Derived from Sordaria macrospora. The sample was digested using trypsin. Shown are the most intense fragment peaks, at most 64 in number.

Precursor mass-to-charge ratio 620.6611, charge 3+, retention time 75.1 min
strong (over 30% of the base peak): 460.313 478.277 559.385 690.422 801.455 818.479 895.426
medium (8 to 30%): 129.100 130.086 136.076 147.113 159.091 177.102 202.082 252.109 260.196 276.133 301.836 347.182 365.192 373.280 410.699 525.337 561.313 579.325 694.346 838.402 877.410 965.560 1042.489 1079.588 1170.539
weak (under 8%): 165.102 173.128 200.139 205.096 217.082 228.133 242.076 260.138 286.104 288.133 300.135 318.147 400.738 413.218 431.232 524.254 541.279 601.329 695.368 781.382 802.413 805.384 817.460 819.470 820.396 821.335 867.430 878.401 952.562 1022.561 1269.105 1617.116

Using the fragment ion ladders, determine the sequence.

Precursor m/z 620.6611, charge 3+, neutral mass 1858.961 Da.

y series from the C-terminal end, starting value H2O + H+ (19.018):
y1 147.113: +128.095 = K
y2 260.196: +113.083 = L/I
y3 373.280: +113.084 = L/I
y4 460.313: +87.033 = S
y5 559.385: +99.072 = V
y6 690.422: +131.037 = M
y7 818.479: +128.057 = Q
y8 965.560: +147.081 = F
y? 1079.588: +114.028 = maybe N, or G + G
From the last y ion to the whole peptide (MH+): 780.38 = a gap that this step does not resolve

Here is the b series, read from the N-terminus and starting from a proton (1.007):
b2 252.109: +251.102 = a gap consistent with H + N
b3 365.192: +113.083 = L/I
b4 478.277: +113.085 = L/I
b5 579.325: +101.048 = T
b6 694.346: +115.021 = D
b7 781.382: +87.036 = S
b8 838.402: +57.020 = G
b9 895.426: +57.024 = G
b10 1042.489: +147.063 = F
b11 1170.539: +128.050 = Q

Partial sequence: (251.102 Da)LLTDSGGFQMVSLLK. L is written for L/I.

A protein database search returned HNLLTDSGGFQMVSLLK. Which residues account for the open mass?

- HN: calculated 251.102, observed 251.102
Its calculated mass is 1858.961 Da, and the precursor gives 1858.961.

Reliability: 0.99
What each peak is:
147.113	y1
260.196	y2
373.280	y3
460.313	y4
559.385	y5
690.422	y6
818.479	y7
965.560	y8
1022.561	y9
1079.588	y10
252.109	b2
365.192	b3
478.277	b4
579.325	b5
694.346	b6
781.382	b7
838.402	b8
895.426	b9
1042.489	b10
1170.539	b11
129.100	y1-18
130.086	y1-17
801.455	y7-17
400.738	y7-18(2+)
347.182	b3-18
561.313	b5-18
820.396	b8-18
410.699	b8-18(2+)
877.410	b9-18
878.401	b9-17
867.430	a9
177.102	int. GF-28
200.139	int. NL-28
202.082	int. SGG
205.096	int. GF
217.082	int. TD
228.133	int. NL
276.133	int. FQ
300.135	int. MVS-18
318.147	int. MVS
431.232	int. MVSL